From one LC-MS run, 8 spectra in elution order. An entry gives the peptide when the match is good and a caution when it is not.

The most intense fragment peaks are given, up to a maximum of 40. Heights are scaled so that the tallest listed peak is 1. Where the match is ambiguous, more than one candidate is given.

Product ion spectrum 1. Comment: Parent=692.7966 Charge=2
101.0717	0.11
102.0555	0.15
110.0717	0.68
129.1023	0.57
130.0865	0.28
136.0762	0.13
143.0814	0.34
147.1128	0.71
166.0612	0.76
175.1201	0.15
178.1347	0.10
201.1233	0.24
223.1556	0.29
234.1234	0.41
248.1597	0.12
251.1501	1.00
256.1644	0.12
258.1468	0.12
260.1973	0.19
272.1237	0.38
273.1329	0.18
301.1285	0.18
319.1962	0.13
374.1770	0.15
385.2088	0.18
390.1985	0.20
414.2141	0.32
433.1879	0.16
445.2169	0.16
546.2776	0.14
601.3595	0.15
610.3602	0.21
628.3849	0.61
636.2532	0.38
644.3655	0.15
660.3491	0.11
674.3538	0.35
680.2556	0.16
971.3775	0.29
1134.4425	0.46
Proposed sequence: IHYYQ[Deamidated]C[Carbamidomethyl]ENEK
Posterior probability: 40%
Other contenders: IHYYQC[Carbamidomethyl]EN[Deamidated]EK - 30%; other - 30%
The site of the modification is ambiguous.
Assigned peaks, assuming the first:
101.0717	0.11 (n/a)
102.0555	0.15 (imm. E)
110.0717	0.68 (imm. H)
129.1023	0.57 (y(1)-H2O)
130.0865	0.28 (y(1)-NH3)
136.0762	0.13 (imm. Y)
143.0814	0.34 (n/a)
147.1128	0.71 (y(1))
166.0612	0.76 (n/a)
175.1201	0.15 (n/a)
178.1347	0.10 (n/a)
201.1233	0.24 (n/a)
223.1556	0.29 (a(2))
234.1234	0.41 (n/a)
248.1597	0.12 (n/a)
251.1501	1.00 (b(2))
256.1644	0.12 (n/a)
258.1468	0.12 (y(2)-H2O)
260.1973	0.19 (n/a)
272.1237	0.38 (n/a)
273.1329	0.18 (internal HY-CO)
301.1285	0.18 (internal HY)
319.1962	0.13 (n/a)
374.1770	0.15 (n/a)
385.2088	0.18 (n/a)
390.1985	0.20 (y(3))
414.2141	0.32 (b(3))
433.1879	0.16 (n/a)
445.2169	0.16 (n/a)
546.2776	0.14 (n/a)
601.3595	0.15 (n/a)
610.3602	0.21 (n/a)
628.3849	0.61 (n/a)
636.2532	0.38 (y(9)(2+))
644.3655	0.15 (n/a)
660.3491	0.11 (n/a)
674.3538	0.35 (n/a)
680.2556	0.16 (n/a)
971.3775	0.29 (y(7))
1134.4425	0.46 (y(8))

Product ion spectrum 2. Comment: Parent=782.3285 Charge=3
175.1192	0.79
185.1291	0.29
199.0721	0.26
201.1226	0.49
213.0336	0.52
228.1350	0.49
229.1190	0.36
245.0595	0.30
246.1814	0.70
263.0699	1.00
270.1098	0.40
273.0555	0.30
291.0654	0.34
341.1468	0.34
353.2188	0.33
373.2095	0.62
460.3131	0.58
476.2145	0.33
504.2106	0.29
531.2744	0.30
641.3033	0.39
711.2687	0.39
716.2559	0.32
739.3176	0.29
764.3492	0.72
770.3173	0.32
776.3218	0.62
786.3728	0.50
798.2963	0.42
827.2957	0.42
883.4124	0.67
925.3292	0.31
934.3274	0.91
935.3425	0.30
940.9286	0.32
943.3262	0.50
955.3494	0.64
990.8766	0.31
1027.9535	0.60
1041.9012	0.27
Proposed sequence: EC[Carbamidomethyl]SSDGHTERC[Carbamidomethyl]EYTGDLTVK with an M+1 precursor
Posterior probability: 80%
Other contenders: other - 20%
Assigned peaks:
175.1192	0.79 (n/a)
185.1291	0.29 (n/a)
199.0721	0.26 (n/a)
201.1226	0.49 (n/a)
213.0336	0.52 (n/a)
228.1350	0.49 (n/a)
229.1190	0.36 (n/a)
245.0595	0.30 (n/a)
246.1814	0.70 (y(2))
263.0699	1.00 (n/a)
270.1098	0.40 (n/a)
273.0555	0.30 (n/a)
291.0654	0.34 (n/a)
341.1468	0.34 (n/a)
353.2188	0.33 (n/a)
373.2095	0.62 (n/a)
460.3131	0.58 (y(4))
476.2145	0.33 (n/a)
504.2106	0.29 (n/a)
531.2744	0.30 (n/a)
641.3033	0.39 (n/a)
711.2687	0.39 (n/a)
716.2559	0.32 (b(12)-NH3(2+))
739.3176	0.29 (n/a)
764.3492	0.72 (n/a)
770.3173	0.32 (n/a)
776.3218	0.62 (p-NH3(3+))
786.3728	0.50 (y(13)(2+))
798.2963	0.42 (n/a)
827.2957	0.42 (n/a)
883.4124	0.67 (y(15)(2+))
925.3292	0.31 (n/a)
934.3274	0.91 (b(16)-NH3(2+))
935.3425	0.30 (n/a)
940.9286	0.32 (y(16)(2+))
943.3262	0.50 (n/a)
955.3494	0.64 (n/a)
990.8766	0.31 (b(17)-NH3(2+))
1027.9535	0.60 (y(18)(2+))
1041.9012	0.27 (n/a)

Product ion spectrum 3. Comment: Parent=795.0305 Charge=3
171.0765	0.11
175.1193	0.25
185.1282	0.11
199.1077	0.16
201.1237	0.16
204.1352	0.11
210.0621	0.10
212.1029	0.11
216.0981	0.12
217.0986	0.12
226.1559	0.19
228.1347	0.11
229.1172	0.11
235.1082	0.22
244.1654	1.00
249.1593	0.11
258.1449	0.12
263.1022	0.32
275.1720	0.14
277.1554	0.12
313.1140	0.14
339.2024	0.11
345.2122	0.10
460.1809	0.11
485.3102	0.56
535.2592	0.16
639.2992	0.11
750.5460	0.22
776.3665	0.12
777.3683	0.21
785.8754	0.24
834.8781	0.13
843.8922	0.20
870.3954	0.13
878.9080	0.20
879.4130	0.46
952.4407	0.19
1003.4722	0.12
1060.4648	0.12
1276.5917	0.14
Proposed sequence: FDNTFADSTQSHRVDDEATPK with an M+2 precursor
Posterior probability: 90%
Other contenders: none close
Assigned peaks:
171.0765	0.11 (n/a)
175.1193	0.25 (n/a)
185.1282	0.11 (n/a)
199.1077	0.16 (n/a)
201.1237	0.16 (n/a)
204.1352	0.11 (n/a)
210.0621	0.10 (n/a)
212.1029	0.11 (n/a)
216.0981	0.12 (n/a)
217.0986	0.12 (n/a)
226.1559	0.19 (y(2)-H2O)
228.1347	0.11 (n/a)
229.1172	0.11 (n/a)
235.1082	0.22 (a(2))
244.1654	1.00 (y(2))
249.1593	0.11 (n/a)
258.1449	0.12 (n/a)
263.1022	0.32 (b(2))
275.1720	0.14 (n/a)
277.1554	0.12 (n/a)
313.1140	0.14 (n/a)
339.2024	0.11 (n/a)
345.2122	0.10 (y(3))
460.1809	0.11 (b(4)-H2O)
485.3102	0.56 (n/a)
535.2592	0.16 (n/a)
639.2992	0.11 (n/a)
750.5460	0.22 (n/a)
776.3665	0.12 (n/a)
777.3683	0.21 (y(14)-NH3(2+))
785.8754	0.24 (y(14)(2+))
834.8781	0.13 (y(15)-NH3(2+))
843.8922	0.20 (n/a)
870.3954	0.13 (y(16)-NH3(2+))
878.9080	0.20 (y(16)(2+))
879.4130	0.46 (y(16)(2+) M+1)
952.4407	0.19 (y(17)(2+))
1003.4722	0.12 (n/a)
1060.4648	0.12 (n/a)
1276.5917	0.14 (n/a)

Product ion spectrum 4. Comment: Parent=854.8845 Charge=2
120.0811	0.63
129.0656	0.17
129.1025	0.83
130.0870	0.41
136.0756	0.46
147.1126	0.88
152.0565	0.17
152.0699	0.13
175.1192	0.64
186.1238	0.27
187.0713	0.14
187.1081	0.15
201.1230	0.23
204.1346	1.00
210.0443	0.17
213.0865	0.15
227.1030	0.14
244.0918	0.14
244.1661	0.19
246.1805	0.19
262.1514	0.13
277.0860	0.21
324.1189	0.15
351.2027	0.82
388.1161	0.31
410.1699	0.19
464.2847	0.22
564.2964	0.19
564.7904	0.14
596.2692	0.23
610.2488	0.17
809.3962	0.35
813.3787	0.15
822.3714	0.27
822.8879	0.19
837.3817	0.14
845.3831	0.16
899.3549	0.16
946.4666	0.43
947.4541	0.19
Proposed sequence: EEM[Oxidation]ENIHSEEIFGK with an M+1 precursor
Posterior probability: 90%
Other contenders: none close
Assigned peaks:
120.0811	0.63 (imm. F)
129.0656	0.17 (n/a)
129.1025	0.83 (y(1)-H2O)
130.0870	0.41 (y(1)-NH3)
136.0756	0.46 (n/a)
147.1126	0.88 (y(1))
152.0565	0.17 (n/a)
152.0699	0.13 (n/a)
175.1192	0.64 (n/a)
186.1238	0.27 (y(2)-H2O)
187.0713	0.14 (n/a)
187.1081	0.15 (y(2)-NH3)
201.1230	0.23 (n/a)
204.1346	1.00 (y(2))
210.0443	0.17 (n/a)
213.0865	0.15 (n/a)
227.1030	0.14 (n/a)
244.0918	0.14 (internal EN)
244.1661	0.19 (n/a)
246.1805	0.19 (n/a)
262.1514	0.13 (n/a)
277.0860	0.21 (internal EM[Oxidation])
324.1189	0.15 (n/a)
351.2027	0.82 (y(3))
388.1161	0.31 (b(3)-H2O)
410.1699	0.19 (n/a)
464.2847	0.22 (y(4))
564.2964	0.19 (n/a)
564.7904	0.14 (n/a)
596.2692	0.23 (n/a)
610.2488	0.17 (n/a)
809.3962	0.35 (y(7))
813.3787	0.15 (n/a)
822.3714	0.27 (n/a)
822.8879	0.19 (n/a)
837.3817	0.14 (n/a)
845.3831	0.16 (p-H2O(2+))
899.3549	0.16 (b(7))
946.4666	0.43 (y(8))
947.4541	0.19 (n/a)

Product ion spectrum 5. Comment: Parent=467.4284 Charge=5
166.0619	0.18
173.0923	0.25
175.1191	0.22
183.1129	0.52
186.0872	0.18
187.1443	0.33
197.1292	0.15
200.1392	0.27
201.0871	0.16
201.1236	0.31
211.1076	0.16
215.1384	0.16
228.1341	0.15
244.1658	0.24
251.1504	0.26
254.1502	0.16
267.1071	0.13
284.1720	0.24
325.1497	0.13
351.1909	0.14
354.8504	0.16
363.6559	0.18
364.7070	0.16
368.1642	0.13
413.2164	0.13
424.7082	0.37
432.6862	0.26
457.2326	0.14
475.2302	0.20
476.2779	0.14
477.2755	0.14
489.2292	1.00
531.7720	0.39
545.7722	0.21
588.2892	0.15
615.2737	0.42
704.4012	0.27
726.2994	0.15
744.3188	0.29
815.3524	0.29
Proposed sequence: IHEAHLM[Oxidation]EIQANLAESDEHK with an M+2 precursor
Posterior probability: 98%
Other contenders: none close
Assigned peaks:
166.0619	0.18 (n/a)
173.0923	0.25 (internal EA-CO)
175.1191	0.22 (n/a)
183.1129	0.52 (n/a)
186.0872	0.18 (internal AN)
187.1443	0.33 (n/a)
197.1292	0.15 (n/a)
200.1392	0.27 (internal NL-CO)
201.0871	0.16 (internal EA)
201.1236	0.31 (n/a)
211.1076	0.16 (n/a)
215.1384	0.16 (n/a)
228.1341	0.15 (internal NL)
244.1658	0.24 (n/a)
251.1504	0.26 (b(2))
254.1502	0.16 (n/a)
267.1071	0.13 (internal HE)
284.1720	0.24 (y(2))
325.1497	0.13 (n/a)
351.1909	0.14 (b(6)(2+))
354.8504	0.16 (n/a)
363.6559	0.18 (y(6)-H2O(2+))
364.7070	0.16 (n/a)
368.1642	0.13 (n/a)
413.2164	0.13 (y(3))
424.7082	0.37 (b(7)(2+))
432.6862	0.26 (n/a)
457.2326	0.14 (n/a)
475.2302	0.20 (n/a)
476.2779	0.14 (n/a)
477.2755	0.14 (n/a)
489.2292	1.00 (b(8)(2+))
531.7720	0.39 (n/a)
545.7722	0.21 (b(9)(2+))
588.2892	0.15 (b(5))
615.2737	0.42 (y(5))
704.4012	0.27 (n/a)
726.2994	0.15 (y(6)-H2O)
744.3188	0.29 (y(6))
815.3524	0.29 (y(7))

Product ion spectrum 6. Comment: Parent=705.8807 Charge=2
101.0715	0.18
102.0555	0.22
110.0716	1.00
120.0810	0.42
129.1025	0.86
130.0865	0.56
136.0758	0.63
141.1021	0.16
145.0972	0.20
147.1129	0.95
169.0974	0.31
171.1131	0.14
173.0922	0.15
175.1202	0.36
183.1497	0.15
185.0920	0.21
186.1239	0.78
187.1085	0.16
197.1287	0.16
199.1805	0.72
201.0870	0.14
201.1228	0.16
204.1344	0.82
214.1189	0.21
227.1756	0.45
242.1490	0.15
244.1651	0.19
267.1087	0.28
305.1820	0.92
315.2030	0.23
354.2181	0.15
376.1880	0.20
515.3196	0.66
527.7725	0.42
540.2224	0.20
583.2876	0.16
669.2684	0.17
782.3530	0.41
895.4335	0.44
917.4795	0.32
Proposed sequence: ILEHC[Carbamidomethyl]ELPLTGK with an M+1 precursor
Posterior probability: 99%
Other contenders: none close
Assigned peaks:
101.0715	0.18 (n/a)
102.0555	0.22 (imm. E)
110.0716	1.00 (imm. H)
120.0810	0.42 (n/a)
129.1025	0.86 (y(1)-H2O)
130.0865	0.56 (y(1)-NH3)
136.0758	0.63 (n/a)
141.1021	0.16 (n/a)
145.0972	0.20 (n/a)
147.1129	0.95 (y(1))
169.0974	0.31 (n/a)
171.1131	0.14 (n/a)
173.0922	0.15 (n/a)
175.1202	0.36 (n/a)
183.1497	0.15 (n/a)
185.0920	0.21 (n/a)
186.1239	0.78 (y(2)-H2O)
187.1085	0.16 (y(2)-NH3)
197.1287	0.16 (n/a)
199.1805	0.72 (a(2))
201.0870	0.14 (n/a)
201.1228	0.16 (n/a)
204.1344	0.82 (y(2))
214.1189	0.21 (n/a)
227.1756	0.45 (b(2))
242.1490	0.15 (n/a)
244.1651	0.19 (n/a)
267.1087	0.28 (internal EH)
305.1820	0.92 (y(3))
315.2030	0.23 (n/a)
354.2181	0.15 (n/a)
376.1880	0.20 (n/a)
515.3196	0.66 (y(5))
527.7725	0.42 (y(9)(2+))
540.2224	0.20 (internal LEHC[Carbamidomethyl])
583.2876	0.16 (y(10)-H2O(2+))
669.2684	0.17 (n/a)
782.3530	0.41 (b(6))
895.4335	0.44 (b(7))
917.4795	0.32 (y(8))

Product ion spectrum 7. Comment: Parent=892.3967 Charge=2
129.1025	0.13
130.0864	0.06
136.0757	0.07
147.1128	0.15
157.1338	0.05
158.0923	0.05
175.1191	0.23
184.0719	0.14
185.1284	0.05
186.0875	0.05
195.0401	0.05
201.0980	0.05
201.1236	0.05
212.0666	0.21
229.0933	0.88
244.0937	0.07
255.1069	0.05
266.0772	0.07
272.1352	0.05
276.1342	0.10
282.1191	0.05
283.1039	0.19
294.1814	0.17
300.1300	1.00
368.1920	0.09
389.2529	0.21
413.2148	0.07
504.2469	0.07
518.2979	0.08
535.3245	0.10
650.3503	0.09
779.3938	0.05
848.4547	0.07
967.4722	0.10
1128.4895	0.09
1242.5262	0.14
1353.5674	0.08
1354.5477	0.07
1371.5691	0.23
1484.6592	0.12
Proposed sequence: NNAIEN[Deamidated]C[Carbamidomethyl]STEDQLFK
Posterior probability: 90%
Other contenders: none close
Assigned peaks:
129.1025	0.13 (y(1)-H2O)
130.0864	0.06 (y(1)-NH3)
136.0757	0.07 (n/a)
147.1128	0.15 (y(1))
157.1338	0.05 (internal AI-CO)
158.0923	0.05 (internal NA-CO)
175.1191	0.23 (n/a)
184.0719	0.14 (n/a)
185.1284	0.05 (internal AI)
186.0875	0.05 (internal NA)
195.0401	0.05 (n/a)
201.0980	0.05 (a(2))
201.1236	0.05 (n/a)
212.0666	0.21 (b(2)-NH3)
229.0933	0.88 (b(2))
244.0937	0.07 (internal DQ)
255.1069	0.05 (n/a)
266.0772	0.07 (n/a)
272.1352	0.05 (a(3))
276.1342	0.10 (n/a)
282.1191	0.05 (b(3)-H2O)
283.1039	0.19 (b(3)-NH3)
294.1814	0.17 (y(2))
300.1300	1.00 (b(3))
368.1920	0.09 (n/a)
389.2529	0.21 (y(3)-H2O)
413.2148	0.07 (b(4))
504.2469	0.07 (internal DQLF)
518.2979	0.08 (y(4)-NH3)
535.3245	0.10 (y(4))
650.3503	0.09 (y(5))
779.3938	0.05 (y(6))
848.4547	0.07 (n/a)
967.4722	0.10 (y(8))
1128.4895	0.09 (n/a)
1242.5262	0.14 (y(10))
1353.5674	0.08 (y(11)-H2O)
1354.5477	0.07 (y(11)-NH3)
1371.5691	0.23 (y(11))
1484.6592	0.12 (y(12))

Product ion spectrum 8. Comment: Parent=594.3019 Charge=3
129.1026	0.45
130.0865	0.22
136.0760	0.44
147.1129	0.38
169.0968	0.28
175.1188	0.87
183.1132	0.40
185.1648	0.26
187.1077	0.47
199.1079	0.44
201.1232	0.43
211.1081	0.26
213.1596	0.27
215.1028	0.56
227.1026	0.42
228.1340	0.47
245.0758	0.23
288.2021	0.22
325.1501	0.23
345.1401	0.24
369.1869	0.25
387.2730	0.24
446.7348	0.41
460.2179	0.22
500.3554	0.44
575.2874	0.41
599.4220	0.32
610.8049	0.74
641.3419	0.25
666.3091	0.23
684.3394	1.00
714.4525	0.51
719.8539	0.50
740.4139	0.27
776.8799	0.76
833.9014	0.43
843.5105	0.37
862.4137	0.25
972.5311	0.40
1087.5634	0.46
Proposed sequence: LNNAFAAADREFGVER with an M+1 precursor
Posterior probability: 99%
Other contenders: none close
Assigned peaks:
129.1026	0.45 (n/a)
130.0865	0.22 (n/a)
136.0760	0.44 (n/a)
147.1129	0.38 (n/a)
169.0968	0.28 (n/a)
175.1188	0.87 (y(1))
183.1132	0.40 (n/a)
185.1648	0.26 (n/a)
187.1077	0.47 (n/a)
199.1079	0.44 (n/a)
201.1232	0.43 (n/a)
211.1081	0.26 (b(2)-NH3)
213.1596	0.27 (n/a)
215.1028	0.56 (n/a)
227.1026	0.42 (n/a)
228.1340	0.47 (b(2))
245.0758	0.23 (n/a)
288.2021	0.22 (n/a)
325.1501	0.23 (b(3)-NH3)
345.1401	0.24 (n/a)
369.1869	0.25 (n/a)
387.2730	0.24 (n/a)
446.7348	0.41 (y(7)(2+))
460.2179	0.22 (n/a)
500.3554	0.44 (n/a)
575.2874	0.41 (y(10)(2+))
599.4220	0.32 (n/a)
610.8049	0.74 (y(11)(2+))
641.3419	0.25 (n/a)
666.3091	0.23 (n/a)
684.3394	1.00 (y(12)(2+))
714.4525	0.51 (n/a)
719.8539	0.50 (y(13)(2+))
740.4139	0.27 (n/a)
776.8799	0.76 (y(14)(2+))
833.9014	0.43 (y(15)(2+))
843.5105	0.37 (n/a)
862.4137	0.25 (n/a)
972.5311	0.40 (n/a)
1087.5634	0.46 (n/a)

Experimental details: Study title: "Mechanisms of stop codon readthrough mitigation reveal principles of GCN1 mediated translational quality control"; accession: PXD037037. The study's record names Caenorhabditis elegans and Homo sapiens. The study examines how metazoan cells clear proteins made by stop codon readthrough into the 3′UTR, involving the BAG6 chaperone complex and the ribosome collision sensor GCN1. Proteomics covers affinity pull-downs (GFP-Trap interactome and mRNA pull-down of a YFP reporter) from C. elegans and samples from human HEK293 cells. The sample was digested using trypsin. Instrument and fragmentation method: Q Exactive HF, HCD.